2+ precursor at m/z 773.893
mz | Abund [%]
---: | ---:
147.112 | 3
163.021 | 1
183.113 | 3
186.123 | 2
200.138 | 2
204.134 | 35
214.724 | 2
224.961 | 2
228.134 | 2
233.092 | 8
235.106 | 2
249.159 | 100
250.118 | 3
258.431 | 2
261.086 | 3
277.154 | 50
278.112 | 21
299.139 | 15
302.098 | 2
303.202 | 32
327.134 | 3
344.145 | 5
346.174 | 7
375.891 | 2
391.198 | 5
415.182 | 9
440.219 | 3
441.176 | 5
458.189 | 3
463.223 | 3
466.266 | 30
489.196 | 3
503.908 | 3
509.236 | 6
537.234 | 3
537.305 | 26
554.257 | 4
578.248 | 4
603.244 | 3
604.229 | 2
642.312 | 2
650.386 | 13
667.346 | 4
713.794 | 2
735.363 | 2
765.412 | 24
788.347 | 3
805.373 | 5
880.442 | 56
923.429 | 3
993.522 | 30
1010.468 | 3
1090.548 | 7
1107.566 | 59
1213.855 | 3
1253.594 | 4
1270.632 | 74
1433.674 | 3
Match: LYYNLDDIAYVGK [secure]
Modified residues: none
Share of listed intensity explained: 90%
Backbone bonds with an ion: 12 of 12
From protein: Lipoamide acyltransferase component of branched-chain alpha-keto acid dehydrogenase complex, mitochondrial (DBT, P11182)
Protein's organism: Homo sapiens
Precursor neutral mass: 1545.771 Da
Order not fixed by the main ion series: none
Identified fragments: 147.112 [y1], 186.123 [y2-H2O], 200.138 [internal NL-CO], 204.134 [y2], 228.134 [internal NL], 235.106 [internal AY], 249.159 [a2], 250.118 [internal YN-CO], 277.154 [b2], 278.112 [internal YN], 299.139 [internal YY-CO], 303.202 [y3], 327.134 [internal YY], 344.145 [internal LDD], 391.198 [internal YNL], 415.182 [internal DDIA], 440.219 [b3], 441.176 [internal YYN], 458.189 [internal NLDD], 466.266 [y4], 537.234 [b4-NH3], 537.305 [y5], 554.257 [b4], 650.386 [y6], 667.346 [b5], 765.412 [y7], 880.442 [y8], 993.522 [y9], 1010.468 [b8], 1090.548 [y10-NH3], 1107.566 [y10], 1253.594 [y11-NH3], 1270.632 [y11], 1433.674 [y12]

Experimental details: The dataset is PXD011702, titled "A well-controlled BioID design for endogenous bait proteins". Derived from Homo sapiens. The protease here was trypsin. Instrument: Q Exactive. Fragment m/z values are singly charged equivalents where a charge could be assigned, and as recorded otherwise.